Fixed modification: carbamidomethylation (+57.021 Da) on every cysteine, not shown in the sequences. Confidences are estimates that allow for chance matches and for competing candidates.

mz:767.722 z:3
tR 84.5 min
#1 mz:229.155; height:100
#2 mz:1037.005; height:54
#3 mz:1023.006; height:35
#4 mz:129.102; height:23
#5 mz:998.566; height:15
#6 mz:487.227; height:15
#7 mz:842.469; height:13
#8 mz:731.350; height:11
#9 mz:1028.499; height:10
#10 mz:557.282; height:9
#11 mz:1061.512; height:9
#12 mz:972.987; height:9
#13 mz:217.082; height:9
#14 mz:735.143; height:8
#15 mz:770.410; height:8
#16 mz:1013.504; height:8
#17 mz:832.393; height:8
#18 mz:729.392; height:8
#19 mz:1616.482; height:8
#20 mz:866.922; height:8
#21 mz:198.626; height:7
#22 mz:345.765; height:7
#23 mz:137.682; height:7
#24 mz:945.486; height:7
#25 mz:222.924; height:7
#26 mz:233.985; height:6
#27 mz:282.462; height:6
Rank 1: DRSQPFTIDNEGVIRNTEPL
Confidence: 90%
Alternative assignments: -
Intensity explained: 58% | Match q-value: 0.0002
Peak identities:
#1 mz:229.155; height:100; assignment:y2
#2 mz:1037.005; height:54; assignment:b18²⁺
#3 mz:1023.006; height:35; assignment:unassigned
#4 mz:129.102; height:23; assignment:unassigned
#5 mz:998.566; height:15; assignment:y9
#6 mz:487.227; height:15; assignment:b4
#7 mz:842.469; height:13; assignment:y7
#8 mz:731.350; height:11; assignment:b6
#9 mz:1028.499; height:10; assignment:b18-NH3²⁺
#10 mz:557.282; height:9; assignment:unassigned
#11 mz:1061.512; height:9; assignment:unassigned
#12 mz:972.987; height:9; assignment:unassigned
#13 mz:217.082; height:9; assignment:unassigned
#14 mz:735.143; height:8; assignment:unassigned
#15 mz:770.410; height:8; assignment:unassigned
#16 mz:1013.504; height:8; assignment:unassigned
#17 mz:832.393; height:8; assignment:b7
#18 mz:729.392; height:8; assignment:y6
#19 mz:1616.482; height:8; assignment:unassigned
#20 mz:866.922; height:8; assignment:unassigned
#21 mz:198.626; height:7; assignment:unassigned
#22 mz:345.765; height:7; assignment:unassigned
#23 mz:137.682; height:7; assignment:unassigned
#24 mz:945.486; height:7; assignment:b8
#25 mz:222.924; height:7; assignment:unassigned
#26 mz:233.985; height:6; assignment:unassigned
#27 mz:282.462; height:6; assignment:unassigned

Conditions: Organism of origin: Trichoplusia ni. Sample conditions: strain: High Five cells; material: purified recombinant human UBR4/KCMF1/CALM1 complex with copurified insect proteins; extract: HisTrap affinity and size-exclusion purification. Cleavage enzyme: Asp-N. Acquisition details: instrument Orbitrap Exploris 480, fragmentation HCD.